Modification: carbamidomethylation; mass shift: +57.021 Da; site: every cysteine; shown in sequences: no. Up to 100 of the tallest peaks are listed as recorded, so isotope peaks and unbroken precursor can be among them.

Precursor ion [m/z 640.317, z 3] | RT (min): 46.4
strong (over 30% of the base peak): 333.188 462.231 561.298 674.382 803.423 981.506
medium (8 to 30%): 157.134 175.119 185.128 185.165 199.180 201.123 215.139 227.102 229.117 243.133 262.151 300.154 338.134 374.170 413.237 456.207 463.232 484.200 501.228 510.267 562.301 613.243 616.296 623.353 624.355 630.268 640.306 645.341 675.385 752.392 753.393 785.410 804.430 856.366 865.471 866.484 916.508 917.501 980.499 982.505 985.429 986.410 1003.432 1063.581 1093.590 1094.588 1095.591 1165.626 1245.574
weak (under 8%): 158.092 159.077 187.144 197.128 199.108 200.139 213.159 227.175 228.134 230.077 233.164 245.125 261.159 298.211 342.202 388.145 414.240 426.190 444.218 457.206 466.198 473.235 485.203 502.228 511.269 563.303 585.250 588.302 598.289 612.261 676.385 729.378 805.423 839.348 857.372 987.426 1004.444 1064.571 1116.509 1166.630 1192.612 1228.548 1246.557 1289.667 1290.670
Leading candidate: GTDNIEPEFLELVEASR [firm, 99%]
Molecular formula: C83H131N21O31
Bond coverage: 14 of 16
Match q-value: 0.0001
Neutral mass: 1917.929 Da
Order taken from the database: G1-T2, D3-N4
Peak assignments: y1-NH3 = 158.092; b2 = 159.077; y1 = 175.119; LV-CO internal = 185.165; EP-CO internal = 199.108; NI-CO internal = 200.139; VE-CO internal = 201.123; LV internal = 213.159; IE-CO internal = 215.139; EP internal = 227.102; NI internal = 228.134; VE internal = 229.117; DN internal = 230.077; FL-CO internal = 233.164; IE internal = 243.133; y2-NH3 = 245.125; FL internal = 261.159; y2 = 262.151; VEA internal = 300.154; y3 = 333.188; ELV internal = 342.202; PEF internal = 374.170; b4 = 388.145; LVEA internal = 413.237; y4-H2O = 444.218; y4 = 462.231; y4 isotope = 463.232; a5 = 473.235; b5-NH3 = 484.200; b5-NH3 isotope = 485.203; b5 = 501.228; b5 isotope = 502.228; y5 = 561.298; y5 isotope = 562.301; y5 2nd isotope = 563.303; y10-NH3++ = 588.302; b6-H2O = 612.261; b6-NH3 = 613.243; PEFLE internal = 616.296; b6 = 630.268; y11++ = 645.341; y6 = 674.382; y6 isotope = 675.385; y6 2nd isotope = 676.385; PEFLEL internal = 729.378; y7-H2O = 785.410; y7 = 803.423; y7 isotope = 804.430; b8-NH3 = 839.348; b8 = 856.366; b8 isotope = 857.372; y8 = 916.508; b9-H2O = 985.429; b9-NH3 = 986.410; b9 = 1003.432; y9 = 1063.581; b10 = 1116.509; y10 = 1192.612; b11-NH3 = 1228.548; b11 = 1245.574; y11 = 1289.667; y11 isotope = 1290.670

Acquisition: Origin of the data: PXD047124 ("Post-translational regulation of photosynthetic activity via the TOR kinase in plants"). This sample is of Nicotiana benthamiana origin. Sample conditions: material: leaf; treatment: biotin labelling; extract: streptavidin enrichment of biotinylated proteins. Cleavage enzyme: trypsin. Precursors were fragmented using HCD; instrument: Q Exactive.